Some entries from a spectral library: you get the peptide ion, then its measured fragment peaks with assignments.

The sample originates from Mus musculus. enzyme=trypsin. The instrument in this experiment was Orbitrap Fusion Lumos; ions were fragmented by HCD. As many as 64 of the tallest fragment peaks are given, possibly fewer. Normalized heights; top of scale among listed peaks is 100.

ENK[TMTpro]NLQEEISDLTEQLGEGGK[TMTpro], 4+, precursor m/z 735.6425
101.07(9) "imm Q"
102.06(11) "a1"
171.11(5) "internal LG"
178.26(9)
187.07(10) "internal GE"
197.13(8)
226.08(5) "b2-18"
230.17(6)
231.10(11) "internal TE"
240.10(13) "internal QE-18"
241.08(5) "internal EE-18"
242.15(5) "internal LQ"
244.09(5) "b2"
254.67(5) "y2^2"
258.11(13) "internal QE"
259.09(6) "internal EE"
305.21(10) "tag ion"
312.16(5)
359.16(7) "internal TEQ"
386.72(5) "b4-18^2"
387.15(9) "internal QEE"
388.29(15)
399.19(7)
438.27(7)
443.26(9) "b5-18^2"
443.75(5) "b5-17^2"
451.32(24) "y1"
452.26(9) "b5^2"
507.78(6) "b6-17^2"
508.34(38) "y2"
516.29(6) "b6^2"
547.35(10) "y3-18"
564.36(9)
565.36(100) "y3"
571.81(8) "b7-18^2"
572.30(9) "b7-17^2"
580.81(10) "b7^2"
627.82(5)
636.33(10) "b8-18^2"
636.82(14) "b8-17^2"
645.34(23) "b8^2"
676.40(13) "b3"
692.87(5) "b9-18^2"
693.36(11) "b9-17^2"
694.41(23) "y4"
701.88(18) "b9^2"
733.42(5) "y5-18"
745.40(6) "b10^2"
750.43(7)
751.43(83) "y5"
772.43(11) "b4-18"
790.44(10) "b4"
793.90(8) "b11-18^2"
802.91(27) "b11^2"
859.45(5) "b12^2"
864.51(12) "y6"
885.51(8) "b5-18"
900.97(7) "b13-18^2"
903.52(19) "b5"
1013.57(5) "b6-18"
1031.58(15) "b6"
1160.62(11) "b7"
1289.67(8) "b8"
1402.75(5) "b9"
Reliability: 0.99

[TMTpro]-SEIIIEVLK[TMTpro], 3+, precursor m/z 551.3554
102.06(3) "imm E"
104.11(1)
145.17(2)
178.26(11)
183.11(2)
185.16(3)
199.18(2) "internal II-28"
201.12(4) "internal EV-28"
215.14(5) "internal EI-28"
227.18(2) "internal II"
229.12(2) "internal EV"
230.17(4)
232.18(3)
243.13(14) "internal EI"
282.71(2) "y2^2"
305.21(4) "tag ion"
317.69(2)
342.20(1) "internal IEV"
356.22(2) "internal EII"
374.23(13)
388.29(3)
392.25(3) "b1"
430.77(8)
450.32(3)
451.32(69) "y1"
461.30(1)
493.30(1) "a2"
495.29(1)
521.29(22) "b2"
563.40(3)
564.40(60) "y2"
606.38(6) "a3"
616.36(1) "b3-18"
633.37(4)
634.37(79) "b3"
663.47(19) "y3"
719.46(3) "a4"
729.45(1) "b4-18"
746.46(4)
747.46(100) "b4"
774.50(4) "y4-18"
792.52(11) "y4"
860.54(14) "b5"
905.60(4) "y5"
989.47(1)
989.58(23) "b6"
1088.65(2) "b7"
Reliability: 0.99